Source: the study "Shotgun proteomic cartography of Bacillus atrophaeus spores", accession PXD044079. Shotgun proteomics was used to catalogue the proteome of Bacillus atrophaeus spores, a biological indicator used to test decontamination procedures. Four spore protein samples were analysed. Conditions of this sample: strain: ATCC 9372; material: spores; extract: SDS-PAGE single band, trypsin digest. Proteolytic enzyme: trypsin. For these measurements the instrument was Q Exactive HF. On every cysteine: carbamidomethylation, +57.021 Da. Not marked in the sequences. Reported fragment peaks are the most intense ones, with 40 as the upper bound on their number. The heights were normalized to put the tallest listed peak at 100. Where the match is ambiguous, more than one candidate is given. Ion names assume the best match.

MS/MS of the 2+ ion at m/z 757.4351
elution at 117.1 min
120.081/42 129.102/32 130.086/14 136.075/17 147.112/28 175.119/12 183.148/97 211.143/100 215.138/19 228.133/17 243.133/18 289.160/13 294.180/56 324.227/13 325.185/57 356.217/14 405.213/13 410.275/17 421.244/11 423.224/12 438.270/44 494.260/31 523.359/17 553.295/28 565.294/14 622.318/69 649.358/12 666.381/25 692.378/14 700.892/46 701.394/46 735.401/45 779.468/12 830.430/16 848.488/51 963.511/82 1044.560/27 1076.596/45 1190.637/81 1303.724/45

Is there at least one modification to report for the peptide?
No, there is none to report.

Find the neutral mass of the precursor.
Computed: 1512.856 Da. Method: (m/z − 1.00728) × 2.

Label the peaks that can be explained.
147.112 is y1 +K, 294.180 is y2 +F, 423.224 is y3 +E, 494.260 is y4 +A, 565.294 is y5 +A, 622.318 is y6 +G, 735.401 is y7 +L, 848.488 is y8 +L, 963.511 is y9 +D, 1076.596 is y10 +L, 1190.637 is y11 +N, 1303.724 is y12 +L, 700.892 is y13^2+ +P, 211.143 is b2 +LP, 324.227 is b3 +L, 438.270 is b4 +N, 666.381 is b6 +LD, 779.468 is b7 +L, 129.102 is y1-H2O, 130.086 is y1-NH3, 405.213 is y3-H2O, 692.378 is y13-NH3^2+, 421.244 is b4-NH3, 649.358 is b6-NH3, 183.148 is a2, 410.275 is a4, 228.133 is internal LN, 325.185 is internal PLN, 553.295 is internal PLNLD, 120.081 is Imm-F, 701.394 is y13^2+ M+1

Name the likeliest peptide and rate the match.
LPLNLDLLGAAEFK
Probability: 99%
Alternative assignments: -

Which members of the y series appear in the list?
y1, y2, y3, y4, y5, y6, y7, y8, y9, y10, y11, y12 and y13.

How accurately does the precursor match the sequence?
The mass error is +0.3 ppm, as the calculated m/z is 757.4349.